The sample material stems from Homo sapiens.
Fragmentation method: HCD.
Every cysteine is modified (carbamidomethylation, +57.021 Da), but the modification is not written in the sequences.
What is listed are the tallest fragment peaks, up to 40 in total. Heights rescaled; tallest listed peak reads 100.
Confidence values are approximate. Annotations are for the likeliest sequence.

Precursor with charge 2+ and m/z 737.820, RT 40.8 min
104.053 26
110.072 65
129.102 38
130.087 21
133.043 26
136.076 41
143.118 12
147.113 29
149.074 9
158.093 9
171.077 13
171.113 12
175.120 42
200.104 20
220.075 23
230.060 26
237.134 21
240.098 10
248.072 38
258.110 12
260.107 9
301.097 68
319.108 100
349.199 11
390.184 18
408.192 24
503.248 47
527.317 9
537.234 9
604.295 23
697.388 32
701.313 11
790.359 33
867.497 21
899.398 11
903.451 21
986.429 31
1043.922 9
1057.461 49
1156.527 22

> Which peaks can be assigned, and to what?
147.113 -> y1, 408.192 -> y3, 537.234 -> y4, 899.398 -> y7, 986.429 -> y8, 1057.461 -> y9, 1156.527 -> y10, 248.072 -> b2, 319.108 -> b3, 129.102 -> y1-H2O, 130.087 -> y1-NH3, 390.184 -> y3-H2O, 230.060 -> b2-H2O, 301.097 -> b3-H2O, 133.043 -> a1, 220.075 -> a2, 143.118 -> AV-CO internal, 171.113 -> AV internal, 200.104 -> AQ internal, 240.098 -> QE-H2O internal, 258.110 -> QE internal, 136.076 -> imm(Y)

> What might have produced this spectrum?
* CSAVASYAQECTK (99%)

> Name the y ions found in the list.
y1, y3, y4, y7, y8, y9 and y10.